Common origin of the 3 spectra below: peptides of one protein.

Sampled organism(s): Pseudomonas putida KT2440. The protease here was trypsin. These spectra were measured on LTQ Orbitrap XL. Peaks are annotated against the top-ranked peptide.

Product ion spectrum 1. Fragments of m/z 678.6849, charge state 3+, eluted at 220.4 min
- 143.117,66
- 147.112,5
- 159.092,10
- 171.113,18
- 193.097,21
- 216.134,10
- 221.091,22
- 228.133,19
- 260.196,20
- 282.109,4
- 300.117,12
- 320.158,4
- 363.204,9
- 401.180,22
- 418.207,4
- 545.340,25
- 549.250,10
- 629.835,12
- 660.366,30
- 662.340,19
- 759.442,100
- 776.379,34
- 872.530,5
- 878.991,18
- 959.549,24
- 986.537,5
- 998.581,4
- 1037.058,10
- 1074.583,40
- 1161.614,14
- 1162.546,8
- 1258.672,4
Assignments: 147.112 (y1) | 260.196 (y2) | 545.340 (y4) | 660.366 (y5) | 759.442 (y6) | 872.530 (y7) | 959.549 (y8) | 1074.583 (y9) | 1161.614 (y10) | 1258.672 (y11) | 629.835 (y11(2+)) | 216.134 (b2) | 418.207 (b4) | 549.250 (b5) | 662.340 (b6) | 776.379 (b7) | 1162.546 (b11) | 401.180 (b4-NH3) | 228.133 (internal LN) | 282.109 (internal PSD-H2O) | 300.117 (internal PSD) | 159.092 (immonium W)
Call: SKMAMLNPSDSIVDWVLK
Assignment confidence: 99%

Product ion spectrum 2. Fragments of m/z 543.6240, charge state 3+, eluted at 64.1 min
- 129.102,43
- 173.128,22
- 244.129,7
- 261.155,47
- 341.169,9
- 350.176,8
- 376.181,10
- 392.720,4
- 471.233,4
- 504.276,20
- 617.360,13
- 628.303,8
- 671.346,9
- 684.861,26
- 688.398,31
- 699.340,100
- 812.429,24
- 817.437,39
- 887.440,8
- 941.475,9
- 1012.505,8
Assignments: 261.155 (y2) | 376.181 (y3) | 504.276 (y4) | 617.360 (y5) | 688.398 (y6) | 817.437 (y7) | 628.303 (b6) | 699.340 (b7) | 350.176 (b7(2+)) | 812.429 (b8) | 941.475 (b9) | 471.233 (b9(2+)) | 1012.505 (b10) | 684.861 (b13(2+)) | 129.102 (y1-H2O) | 244.129 (y2-NH3) | 341.169 (b7-H2O(2+)) | 671.346 (a7)
Call: SERGPTAIEAIKDNK
Assignment confidence: 99%

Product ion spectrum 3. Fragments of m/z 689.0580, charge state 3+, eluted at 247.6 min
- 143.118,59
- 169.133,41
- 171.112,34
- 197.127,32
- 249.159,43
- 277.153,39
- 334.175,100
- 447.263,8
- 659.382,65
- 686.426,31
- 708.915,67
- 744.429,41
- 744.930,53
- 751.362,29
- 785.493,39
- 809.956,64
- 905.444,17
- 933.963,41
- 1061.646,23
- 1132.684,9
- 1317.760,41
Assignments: 686.426 (y6) | 785.493 (y7) | 1061.646 (y9) | 1132.684 (y10) | 1317.760 (y13) | 659.382 (y13(2+)) | 708.915 (y14(2+)) | 744.429 (y15(2+)) | 809.956 (y16(2+)) | 171.112 (b2) | 334.175 (b3) | 447.263 (b4) | 143.118 (a2) | 249.159 (internal YL-CO) | 277.153 (internal YL) | 744.930 (y15(2+) isotope)
Call: AVYLMAVGGAAYLVAQAIRK
Assignment confidence: 99%

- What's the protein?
  Fumarate hydratase class I (PP_0897, Q88PF3).

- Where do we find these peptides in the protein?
  SKMAMLNPSDSIVDWVLK (158-175), SERGPTAIEAIKDNK (417-431), AVYLMAVGGAAYLVAQAIRK (432-451).

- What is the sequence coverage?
  10% (53 of 507 residues).